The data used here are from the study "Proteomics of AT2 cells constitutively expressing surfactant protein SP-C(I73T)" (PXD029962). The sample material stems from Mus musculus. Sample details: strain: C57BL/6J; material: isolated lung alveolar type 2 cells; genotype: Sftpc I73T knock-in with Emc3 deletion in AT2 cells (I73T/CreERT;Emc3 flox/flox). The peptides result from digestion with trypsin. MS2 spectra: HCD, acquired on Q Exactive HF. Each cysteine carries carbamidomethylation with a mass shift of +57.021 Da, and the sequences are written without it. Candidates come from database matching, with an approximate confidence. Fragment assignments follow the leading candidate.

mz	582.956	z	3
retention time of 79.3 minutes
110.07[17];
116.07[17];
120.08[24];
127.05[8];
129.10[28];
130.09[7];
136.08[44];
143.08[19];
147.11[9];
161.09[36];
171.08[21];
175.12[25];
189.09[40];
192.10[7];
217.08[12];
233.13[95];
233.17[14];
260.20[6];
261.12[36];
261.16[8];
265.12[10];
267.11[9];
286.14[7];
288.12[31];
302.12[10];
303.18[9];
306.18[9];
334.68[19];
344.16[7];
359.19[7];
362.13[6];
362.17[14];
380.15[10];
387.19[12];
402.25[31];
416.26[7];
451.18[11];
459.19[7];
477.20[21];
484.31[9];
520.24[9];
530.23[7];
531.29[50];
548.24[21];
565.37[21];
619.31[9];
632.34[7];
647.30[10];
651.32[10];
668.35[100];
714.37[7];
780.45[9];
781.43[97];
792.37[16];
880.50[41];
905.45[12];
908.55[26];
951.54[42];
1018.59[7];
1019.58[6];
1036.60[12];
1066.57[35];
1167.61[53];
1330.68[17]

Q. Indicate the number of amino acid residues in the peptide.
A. Its length is 15 residues.

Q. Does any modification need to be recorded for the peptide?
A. No modification to report.

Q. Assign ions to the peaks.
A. y5 668.35, y6 781.43, PY-CO internal 233.13, y10 1167.61, y4 531.29, immonium Y 136.08, y8 951.54, y7 880.50, b2 189.09, a2 161.09, PY internal 261.12, y9 1066.57, TDA internal 288.12, y3 402.25, y1 175.12, b2-H2O 171.08, PYTDA internal 548.24, PYTD internal 477.20, y5²⁺ 334.68, y11 1330.68, immonium H 110.07, PYT internal 362.17, TDAV internal 387.19, TD internal 217.08, YTDA internal 451.18, YTD internal 380.15, b3-H2O 302.12, y5-NH3 651.32, YT internal 265.12, PYTDAV internal 647.30, HE internal 267.11, y2 303.18, DAV internal 286.14, y12²⁺ 714.37, PYT-H2O internal 344.16, YTD-H2O internal 362.13

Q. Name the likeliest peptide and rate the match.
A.
1) TSMPYTDAVIHEVQR [99%]

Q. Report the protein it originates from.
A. Cytochrome P450 2F2 (Cyp2f2, P33267), residues 344 to 358.

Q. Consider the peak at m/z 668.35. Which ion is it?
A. m/z 668.35, ion y5, the last 5 residues (HEVQR), charge 1+.